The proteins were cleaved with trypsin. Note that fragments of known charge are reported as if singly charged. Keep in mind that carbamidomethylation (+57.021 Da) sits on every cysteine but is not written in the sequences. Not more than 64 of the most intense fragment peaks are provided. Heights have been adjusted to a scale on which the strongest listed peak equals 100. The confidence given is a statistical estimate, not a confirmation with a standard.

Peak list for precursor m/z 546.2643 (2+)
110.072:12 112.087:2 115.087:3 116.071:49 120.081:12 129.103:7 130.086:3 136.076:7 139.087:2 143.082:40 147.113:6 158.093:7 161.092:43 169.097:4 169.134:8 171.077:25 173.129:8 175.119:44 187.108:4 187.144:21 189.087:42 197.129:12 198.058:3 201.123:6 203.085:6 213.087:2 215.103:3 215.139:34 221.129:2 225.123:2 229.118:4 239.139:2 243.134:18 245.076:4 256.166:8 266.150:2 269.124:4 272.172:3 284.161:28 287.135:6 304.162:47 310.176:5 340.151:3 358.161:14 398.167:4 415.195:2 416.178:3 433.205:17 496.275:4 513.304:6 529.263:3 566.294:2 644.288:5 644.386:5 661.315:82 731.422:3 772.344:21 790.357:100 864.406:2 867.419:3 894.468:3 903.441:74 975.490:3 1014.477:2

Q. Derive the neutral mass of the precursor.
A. Neutral mass: 1090.514 Da; formula: (m/z − 1.00728) × 2.

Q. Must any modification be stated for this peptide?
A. No, none.

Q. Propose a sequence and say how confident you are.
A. STLEDLEER
Match confidence: 99%

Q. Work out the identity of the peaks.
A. [(175.119, "y1"), (304.162, "y2"), (433.205, "y3"), (661.315, "y5"), (790.357, "y6"), (903.441, "y7"), (189.087, "b2"), (158.093, "y1-17"), (287.135, "y2-17"), (415.195, "y3-18"), (416.178, "y3-17"), (529.263, "y4-17"), (644.288, "y5-17"), (772.344, "y6-18"), (171.077, "b2-18"), (284.161, "b3-18"), (161.092, "a2"), (187.144, "int TL-28"), (197.129, "int TL-18"), (201.123, "int DL-28"), (215.139, "int TL"), (225.123, "int LE-18"), (229.118, "int DL"), (243.134, "int LE"), (245.076, "int ED"), (340.151, "int LED-18"), (358.161, "int LED"), (112.087, "immonium R-17")]

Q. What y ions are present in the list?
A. y1, y2, y3, y5, y6 and y7.

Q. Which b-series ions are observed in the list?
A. b2.

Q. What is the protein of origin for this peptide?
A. Calcium-transporting ATPase (SFRICE_007109, A0A2H1W8X0, Spodoptera frugiperda), residues 1134 to 1142 (not unique: other genes encoding it, 1).